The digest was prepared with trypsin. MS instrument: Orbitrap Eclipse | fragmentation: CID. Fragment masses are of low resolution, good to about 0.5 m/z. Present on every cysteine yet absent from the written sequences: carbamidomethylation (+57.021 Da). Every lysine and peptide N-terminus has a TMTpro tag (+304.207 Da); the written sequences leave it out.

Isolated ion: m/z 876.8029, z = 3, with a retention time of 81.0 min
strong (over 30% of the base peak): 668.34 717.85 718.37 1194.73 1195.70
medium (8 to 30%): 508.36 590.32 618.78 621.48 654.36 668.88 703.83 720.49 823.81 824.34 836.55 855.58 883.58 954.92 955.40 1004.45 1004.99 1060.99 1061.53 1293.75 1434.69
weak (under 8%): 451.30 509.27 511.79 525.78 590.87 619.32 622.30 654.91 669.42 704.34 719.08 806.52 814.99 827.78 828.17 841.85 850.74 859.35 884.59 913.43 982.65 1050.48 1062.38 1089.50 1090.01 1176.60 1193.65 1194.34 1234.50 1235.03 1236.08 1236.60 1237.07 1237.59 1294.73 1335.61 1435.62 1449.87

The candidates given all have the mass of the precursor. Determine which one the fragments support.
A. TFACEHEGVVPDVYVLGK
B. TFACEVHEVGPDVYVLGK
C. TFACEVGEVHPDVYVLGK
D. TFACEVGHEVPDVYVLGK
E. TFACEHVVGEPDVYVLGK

Select A (TFACEHEGVVPDVYVLGK). Matched b and y ions by option: 24 for A, 15 for B, 15 for C, 18 for D and 17 for E.

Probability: 99%
Explained peaks:
451.30: y1
508.36: y2
621.48: y3
720.49: y4
883.58: y5
982.65: y6
1194.73: y8
1293.75: y9
1449.87: y11
913.43: b5
1050.48: b6
525.78: b6 2+
590.32: b7 2+
1236.60: b8
618.78: b8 2+
1335.61: b9
668.34: b9 2+
1434.69: b10
717.85: b10 2+
823.81: b12 2+
954.92: b14 2+
1004.45: b15 2+
1060.99: b16 2+
1089.50: b17 2+
814.99: b12-H2O 2+
509.27: y2 isotope
622.30: y3 isotope
884.59: y5 isotope
1195.70: y8 isotope
1294.73: y9 isotope
1435.62: b10 isotope